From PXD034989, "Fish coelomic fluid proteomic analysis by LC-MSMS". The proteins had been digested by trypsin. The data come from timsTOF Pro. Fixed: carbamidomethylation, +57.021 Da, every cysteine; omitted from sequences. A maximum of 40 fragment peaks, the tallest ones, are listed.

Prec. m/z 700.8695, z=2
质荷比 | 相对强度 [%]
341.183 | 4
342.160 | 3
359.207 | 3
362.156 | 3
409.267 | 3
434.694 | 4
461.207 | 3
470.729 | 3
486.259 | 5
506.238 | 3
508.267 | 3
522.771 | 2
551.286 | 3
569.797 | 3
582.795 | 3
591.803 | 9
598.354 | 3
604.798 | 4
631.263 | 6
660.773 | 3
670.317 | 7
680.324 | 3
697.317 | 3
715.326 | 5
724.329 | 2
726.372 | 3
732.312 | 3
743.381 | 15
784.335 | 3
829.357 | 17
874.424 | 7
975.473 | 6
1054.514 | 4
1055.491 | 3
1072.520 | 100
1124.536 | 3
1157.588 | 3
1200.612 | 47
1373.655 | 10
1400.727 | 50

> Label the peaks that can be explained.
743.38 y6; 874.42 y7 +M; 975.47 y8 +T; 1072.52 y9 +P; 1200.61 y10 +K; 1157.59 b10; 341.18 y3-NH3; 1054.51 y9-H2O; 1055.49 y9-NH3; 591.80 y10-H2O(2+); 1400.73 prec; 715.33 internal-PTMFTH

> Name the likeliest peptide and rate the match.
SLKPTMFTHNPK
Probability: 0.99
Alternatives: none

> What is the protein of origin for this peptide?
LRRCT domain-containing protein (A0A8D0CR31, Sander lucioperca), residues 208 to 219.

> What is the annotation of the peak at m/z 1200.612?
m/z 1200.612 represents y10, namely the last 10 residues (KPTMFTHNPK), charge 1+.

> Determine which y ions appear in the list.
y6, y7, y8, y9 and y10.

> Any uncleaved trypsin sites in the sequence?
None.